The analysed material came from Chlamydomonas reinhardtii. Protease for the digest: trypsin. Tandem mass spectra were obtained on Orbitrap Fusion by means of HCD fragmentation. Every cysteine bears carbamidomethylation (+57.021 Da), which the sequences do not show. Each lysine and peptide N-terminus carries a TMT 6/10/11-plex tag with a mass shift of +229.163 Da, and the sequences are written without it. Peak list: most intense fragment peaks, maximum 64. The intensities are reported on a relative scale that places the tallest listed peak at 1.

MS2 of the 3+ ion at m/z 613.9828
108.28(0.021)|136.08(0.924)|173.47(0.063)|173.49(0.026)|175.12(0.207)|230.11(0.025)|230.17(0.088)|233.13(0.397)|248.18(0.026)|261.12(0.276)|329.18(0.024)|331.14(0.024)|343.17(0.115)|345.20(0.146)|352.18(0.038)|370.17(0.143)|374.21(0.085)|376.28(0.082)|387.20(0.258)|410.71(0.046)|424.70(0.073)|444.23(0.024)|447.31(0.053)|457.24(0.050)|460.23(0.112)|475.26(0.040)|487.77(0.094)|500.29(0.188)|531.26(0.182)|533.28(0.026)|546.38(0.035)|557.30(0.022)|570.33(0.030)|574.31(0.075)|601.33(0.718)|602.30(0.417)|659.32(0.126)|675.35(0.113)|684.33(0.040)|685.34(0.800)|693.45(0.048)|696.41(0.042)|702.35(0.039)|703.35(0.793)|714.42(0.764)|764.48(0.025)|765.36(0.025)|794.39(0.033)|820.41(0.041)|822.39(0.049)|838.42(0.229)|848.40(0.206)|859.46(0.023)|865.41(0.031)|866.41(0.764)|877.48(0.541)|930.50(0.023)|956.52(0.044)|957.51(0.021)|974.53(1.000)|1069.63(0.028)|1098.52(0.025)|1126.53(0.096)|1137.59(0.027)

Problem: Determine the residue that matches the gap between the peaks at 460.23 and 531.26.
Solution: A difference of 71.03 is observed; it matches alanine (A), residue mass 71.04.

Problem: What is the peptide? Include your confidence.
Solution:
1) N(+0.98)DAATYPYLTLPDR (confidence 99%)

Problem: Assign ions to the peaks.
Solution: 136.08 (immonium Y), 175.12 (y1), 230.17 (whole tag), 233.13 (internal-YP-CO), 261.12 (internal-YP), 345.20 (b1), 370.17 (y3-NH3), 374.21 (internal-PYL), 387.20 (y3), 460.23 (b2), 475.26 (internal-PYLT), 487.77 (y8²⁺), 500.29 (y4), 531.26 (b3), 574.31 (a4), 601.33 (y5), 602.30 (b4), 675.35 (a5), 685.34 (b5-H2O), 696.41 (y6-H2O), 703.35 (b5), 714.42 (y6), 838.42 (a6), 848.40 (b6-H2O), 859.46 (y7-H2O), 866.41 (b6), 877.48 (y7), 956.52 (y8-H2O), 957.51 (y8-NH3), 974.53 (y8), 1126.53 (b8), 1137.59 (y9)

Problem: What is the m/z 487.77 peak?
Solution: mz=487.77; ion=y8²⁺; description=the last 8 residues (PYLTLPDR), charge 2+

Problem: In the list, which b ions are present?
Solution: b1, b2, b3, b4, b5, b6 and b8.